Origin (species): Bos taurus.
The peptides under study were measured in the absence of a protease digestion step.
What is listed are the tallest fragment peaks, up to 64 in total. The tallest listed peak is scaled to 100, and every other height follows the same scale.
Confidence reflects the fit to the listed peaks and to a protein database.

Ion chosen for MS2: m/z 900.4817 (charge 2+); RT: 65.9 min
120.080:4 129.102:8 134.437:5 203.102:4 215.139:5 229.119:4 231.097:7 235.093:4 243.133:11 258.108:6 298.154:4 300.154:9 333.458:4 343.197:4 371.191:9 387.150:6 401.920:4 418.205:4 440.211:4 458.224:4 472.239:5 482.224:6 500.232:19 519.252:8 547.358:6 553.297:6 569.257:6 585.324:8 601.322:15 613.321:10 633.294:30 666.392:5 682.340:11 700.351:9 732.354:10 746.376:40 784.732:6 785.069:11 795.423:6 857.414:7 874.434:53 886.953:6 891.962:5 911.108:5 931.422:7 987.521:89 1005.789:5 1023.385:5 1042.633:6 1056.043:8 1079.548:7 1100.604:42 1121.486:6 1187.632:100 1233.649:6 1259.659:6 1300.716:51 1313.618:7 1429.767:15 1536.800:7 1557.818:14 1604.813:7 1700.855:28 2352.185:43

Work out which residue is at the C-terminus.
That is arginine (R).

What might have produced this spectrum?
{"LEGAELSILQLNTNER": 0.99}

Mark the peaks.
| m/z | ion |
|---|---|
| 215.139 | a2 |
| 243.133 | b2 |
| 258.108 | EGA internal |
| 300.154 | b3 |
| 343.197 | a4 |
| 371.191 | b4 |
| 387.150 | EGAE internal |
| 418.205 | y3 |
| 472.239 | a5 |
| 482.224 | b5-H2O |
| 500.232 | b5 |
| 519.252 | y4 |
| 585.324 | a6 |
| 613.321 | b6 |
| 633.294 | y5 |
| 682.340 | b7-H2O |
| 700.351 | b7 |
| 746.376 | y6 |
| 795.423 | b8-H2O |
| 857.414 | y7-NH3 |
| 874.434 | y7 |
| 891.962 | precursor-NH3++ |
| 987.521 | y8 |
| 1100.604 | y9 |
| 1187.632 | y10 |
| 1300.716 | y11 |
| 1429.767 | y12 |
| 1557.818 | y14 |

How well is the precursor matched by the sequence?
By calculation the m/z is 900.4785, which means an error of +3.5 ppm.